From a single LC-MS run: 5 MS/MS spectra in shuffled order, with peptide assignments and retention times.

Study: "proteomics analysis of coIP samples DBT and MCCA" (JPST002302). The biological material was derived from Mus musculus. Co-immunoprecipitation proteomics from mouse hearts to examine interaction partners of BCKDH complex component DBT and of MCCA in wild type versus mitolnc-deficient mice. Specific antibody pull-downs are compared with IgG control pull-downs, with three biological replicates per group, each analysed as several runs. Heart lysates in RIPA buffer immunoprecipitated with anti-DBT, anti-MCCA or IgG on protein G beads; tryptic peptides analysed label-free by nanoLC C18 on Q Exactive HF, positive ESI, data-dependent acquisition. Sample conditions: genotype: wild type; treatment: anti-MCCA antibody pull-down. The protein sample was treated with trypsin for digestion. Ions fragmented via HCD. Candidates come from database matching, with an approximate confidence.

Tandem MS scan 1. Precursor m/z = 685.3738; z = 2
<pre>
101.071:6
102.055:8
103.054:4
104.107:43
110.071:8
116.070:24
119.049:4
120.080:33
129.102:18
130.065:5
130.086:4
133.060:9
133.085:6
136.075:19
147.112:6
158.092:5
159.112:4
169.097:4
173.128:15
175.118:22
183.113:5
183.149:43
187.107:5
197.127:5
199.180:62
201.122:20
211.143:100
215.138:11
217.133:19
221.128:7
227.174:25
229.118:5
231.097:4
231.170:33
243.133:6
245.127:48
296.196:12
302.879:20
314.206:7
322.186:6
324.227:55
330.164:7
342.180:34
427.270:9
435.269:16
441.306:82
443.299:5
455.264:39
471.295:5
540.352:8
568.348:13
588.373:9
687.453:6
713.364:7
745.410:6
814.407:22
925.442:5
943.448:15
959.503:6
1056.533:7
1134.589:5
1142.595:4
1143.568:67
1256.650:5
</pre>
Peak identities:
175.118,y1 +R
322.186,y2 +F
435.269,y3 +L
713.364,y5 +YN(+0.98)
814.407,y6 +T
943.448,y7 +E
1056.533,y8 +L
1143.568,y9 +S
1256.650,y10 +I
227.174,b2 +II
314.206,b3 +S
158.092,y1-NH3
925.442,y7-H2O
296.196,b3-H2O
199.180,a2
330.164,SLE internal
102.055,immonium E
120.080,immonium F
136.075,immonium Y
Call: IISLETYN(+0.98)LFR
Confidence in the match: firm
Retention time: 33.4 min

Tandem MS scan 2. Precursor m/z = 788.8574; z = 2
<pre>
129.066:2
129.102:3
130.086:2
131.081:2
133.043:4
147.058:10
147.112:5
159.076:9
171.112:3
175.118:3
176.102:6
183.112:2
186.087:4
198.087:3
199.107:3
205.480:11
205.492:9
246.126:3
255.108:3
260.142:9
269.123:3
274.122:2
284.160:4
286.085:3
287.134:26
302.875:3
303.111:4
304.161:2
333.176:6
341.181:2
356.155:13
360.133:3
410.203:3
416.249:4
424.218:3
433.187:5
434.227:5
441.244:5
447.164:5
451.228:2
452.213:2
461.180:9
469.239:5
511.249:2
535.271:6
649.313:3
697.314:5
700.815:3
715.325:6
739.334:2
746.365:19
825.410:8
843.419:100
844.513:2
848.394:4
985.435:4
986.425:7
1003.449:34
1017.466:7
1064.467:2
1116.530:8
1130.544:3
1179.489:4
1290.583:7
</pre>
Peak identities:
147.112,y1 +K
333.176,y3 +GE
434.227,y4 +T
535.271,y5 +T
649.313,y6 +N
746.365,y7 +P
843.419,y8 +P
1003.449,y9 +C(+57.02)
1116.530,y10 +I
1290.583,y11 +C(+71.04)
159.076,b2 +TG
287.134,b3 +Q
461.180,b4 +C(+71.04)
129.102,y1-H2O
130.086,y1-NH3
825.410,y8-H2O
985.435,y9-H2O
986.425,y9-NH3
700.815,y12-H2O^2+
269.123,b3-H2O
131.081,a2
433.187,a4
186.087,GQ internal
246.126,IC(+57.02)-CO internal
274.122,IC(+57.02) internal
303.111,QC(+71.04) internal
360.133,GQC(+71.04) internal
410.203,PPNT internal
511.249,PPNTT internal
133.043,immonium C(cam)
Call: TGQC(+71.04)IC(+57.02)PPNTTGEK
Confidence in the match: good
Retention time: 11.0 min

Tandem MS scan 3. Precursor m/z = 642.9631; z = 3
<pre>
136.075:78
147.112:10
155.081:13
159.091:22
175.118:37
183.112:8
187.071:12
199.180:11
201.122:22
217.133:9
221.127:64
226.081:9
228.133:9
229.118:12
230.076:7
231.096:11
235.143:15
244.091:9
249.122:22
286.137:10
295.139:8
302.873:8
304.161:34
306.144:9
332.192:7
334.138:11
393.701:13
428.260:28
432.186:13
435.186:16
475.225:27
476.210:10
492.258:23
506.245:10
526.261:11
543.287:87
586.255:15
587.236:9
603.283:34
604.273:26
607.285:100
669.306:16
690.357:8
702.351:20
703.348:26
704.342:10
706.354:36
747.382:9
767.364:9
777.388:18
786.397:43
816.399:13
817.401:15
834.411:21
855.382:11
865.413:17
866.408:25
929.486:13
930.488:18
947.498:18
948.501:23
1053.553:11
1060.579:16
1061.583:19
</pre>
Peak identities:
175.118,y1 +R
492.258,y4 +GM(+15.99)L
607.285,y5 +N(+0.98)
706.354,y6 +V
475.225,y8^2+ +NE
249.122,b2 +TF
306.144,b3 +G
435.186,b4 +E
428.260,y4-CH4SO
543.287,y5-CH4SO
221.127,a2
286.137,GEV internal
334.138,FGE internal
Call: TFGEVTDLDNEVN(+0.98)GM(+15.99)LR
Confidence in the match: firm
Retention time: 25.0 min

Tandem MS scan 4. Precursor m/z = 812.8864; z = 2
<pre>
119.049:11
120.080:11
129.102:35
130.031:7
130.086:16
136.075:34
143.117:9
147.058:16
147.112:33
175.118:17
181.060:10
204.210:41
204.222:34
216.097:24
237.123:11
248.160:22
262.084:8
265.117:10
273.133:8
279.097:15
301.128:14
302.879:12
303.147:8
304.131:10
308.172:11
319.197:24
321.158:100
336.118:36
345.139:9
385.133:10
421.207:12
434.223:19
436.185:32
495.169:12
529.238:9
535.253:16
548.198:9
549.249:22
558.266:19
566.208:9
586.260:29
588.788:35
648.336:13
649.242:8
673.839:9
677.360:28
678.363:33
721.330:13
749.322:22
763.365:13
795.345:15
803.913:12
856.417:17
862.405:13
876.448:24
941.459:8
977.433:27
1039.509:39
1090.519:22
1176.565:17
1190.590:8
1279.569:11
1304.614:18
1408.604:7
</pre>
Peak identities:
147.112,y1 +K
321.158,y2 +C(+71.04)
436.185,y3 +D
535.253,y4 +V
648.336,y5 +I
763.365,y6 +D
876.448,y7 +L
1039.509,y8 +Y
1176.565,y9 +H
588.788,y9^2+
673.839,y11^2+ +GI
279.097,b2 +YD
336.118,b3 +G
586.260,b5 +IH
749.322,b6 +Y
862.405,b7 +L
977.433,b8 +D
1090.519,b9 +I
1304.614,b11 +VD
129.102,y1-H2O
130.086,y1-NH3
303.147,y2-H2O
304.131,y2-NH3
558.266,a5
721.330,a6
273.133,HY-CO internal
301.128,HY internal
308.172,GIH internal
529.238,HYLD internal
136.075,immonium Y
Call: YDGIHYLDIVDC(+71.04)K
Confidence in the match: good
Retention time: 25.6 min

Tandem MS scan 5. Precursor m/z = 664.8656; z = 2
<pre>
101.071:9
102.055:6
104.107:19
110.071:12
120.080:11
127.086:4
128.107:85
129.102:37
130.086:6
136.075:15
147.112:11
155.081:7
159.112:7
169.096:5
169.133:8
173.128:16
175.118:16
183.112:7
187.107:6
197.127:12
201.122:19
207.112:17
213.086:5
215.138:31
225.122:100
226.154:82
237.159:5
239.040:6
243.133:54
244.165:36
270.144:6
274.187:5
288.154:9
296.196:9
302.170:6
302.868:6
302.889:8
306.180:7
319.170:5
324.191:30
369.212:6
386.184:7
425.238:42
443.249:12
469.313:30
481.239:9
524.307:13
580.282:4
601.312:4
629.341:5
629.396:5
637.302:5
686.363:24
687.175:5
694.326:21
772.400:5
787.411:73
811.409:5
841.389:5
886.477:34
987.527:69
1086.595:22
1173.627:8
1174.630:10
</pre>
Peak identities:
147.112,y1 +K
244.165,y2 +P
469.313,y4 +PK
629.341,y5 +C(+57.02)
686.363,y6 +G
787.411,y7 +T
886.477,y8 +V
987.527,y9 +T
1086.595,y10 +V
1173.627,y11 +S
243.133,b2 +(+42.01)-LS
443.249,b4 +VT
129.102,y1-H2O
130.086,y1-NH3
226.154,y2-H2O
225.122,b2-H2O
324.191,b3-H2O
425.238,b4-H2O
524.307,b5-H2O
128.107,a1
215.138,a2
159.112,SV-CO internal
169.096,SV-H2O internal
173.128,VT-CO internal
183.112,VT-H2O internal
187.107,SV internal
201.122,VT internal
270.144,SVT-H2O internal
288.154,SVT internal
302.170,TVT internal
386.184,C(+57.02)PK internal
1174.630,y11 iso1
Call: (+42.01)-LSVTVTGC(+57.02)PKPK
Confidence in the match: good
Retention time: 13.7 min